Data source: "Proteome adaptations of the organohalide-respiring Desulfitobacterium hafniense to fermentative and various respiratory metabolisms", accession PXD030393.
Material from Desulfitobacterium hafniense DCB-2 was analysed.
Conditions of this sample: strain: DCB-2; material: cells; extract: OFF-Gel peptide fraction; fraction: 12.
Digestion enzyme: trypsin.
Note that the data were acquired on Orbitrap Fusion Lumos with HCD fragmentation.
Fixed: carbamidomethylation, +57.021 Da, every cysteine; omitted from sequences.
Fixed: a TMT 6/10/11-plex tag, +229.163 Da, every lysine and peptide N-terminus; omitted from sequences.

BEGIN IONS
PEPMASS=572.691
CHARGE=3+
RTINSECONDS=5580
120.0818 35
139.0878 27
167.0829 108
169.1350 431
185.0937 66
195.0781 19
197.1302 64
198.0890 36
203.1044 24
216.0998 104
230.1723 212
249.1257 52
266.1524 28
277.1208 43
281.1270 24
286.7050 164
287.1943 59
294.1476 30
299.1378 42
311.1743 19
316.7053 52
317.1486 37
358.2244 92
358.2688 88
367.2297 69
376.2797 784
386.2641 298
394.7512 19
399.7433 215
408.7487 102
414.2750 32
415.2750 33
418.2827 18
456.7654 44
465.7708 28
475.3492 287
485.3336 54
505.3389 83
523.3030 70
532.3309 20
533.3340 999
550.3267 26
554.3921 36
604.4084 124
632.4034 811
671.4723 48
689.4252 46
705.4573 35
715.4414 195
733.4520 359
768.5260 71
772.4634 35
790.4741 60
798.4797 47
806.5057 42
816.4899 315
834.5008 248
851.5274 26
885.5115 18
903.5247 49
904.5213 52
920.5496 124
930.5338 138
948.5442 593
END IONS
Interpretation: GVFVTTNPVPVK, probability 99%
Modifications: only the fixed ones | Matched intensity: 82% | Bonds covered: 11 of 11 | Source protein: 4-hydroxy-tetrahydrodipicolinate synthase (dapA, B8FQY8) | Protein positions: 243-254 | Organism: Desulfitobacterium hafniense | Measured neutral mass: 1715.051 Da | Order not shown by the fragments: none
Fragment annotation: 120.0818 (imm(F)) | 169.1350 (int PV-CO) | 185.0937 (int TT-H2O) | 197.1302 (int PV) | 198.0890 (int TN-H2O) | 203.1044 (int TT) | 216.0998 (int TN) | 230.1723 (tag ion) | 286.7050 (y3^2) | 287.1943 (b1) | 299.1378 (int TTN-H2O) | 311.1743 (int NPV) | 317.1486 (int TTN) | 358.2688 (a2) | 376.2797 (y1) | 386.2641 (b2) | 475.3492 (y2) | 505.3389 (a3) | 533.3340 (b3) | 554.3921 (y3-H2O) | 604.4084 (a4) | 632.4034 (b4) | 671.4723 (y4) | 705.4573 (a5) | 715.4414 (y11^2) | 733.4520 (b5) | 768.5260 (y5) | 806.5057 (a6) | 816.4899 (b6-H2O) | 834.5008 (b6) | 920.5496 (a7) | 930.5338 (b7-H2O) | 948.5442 (b7)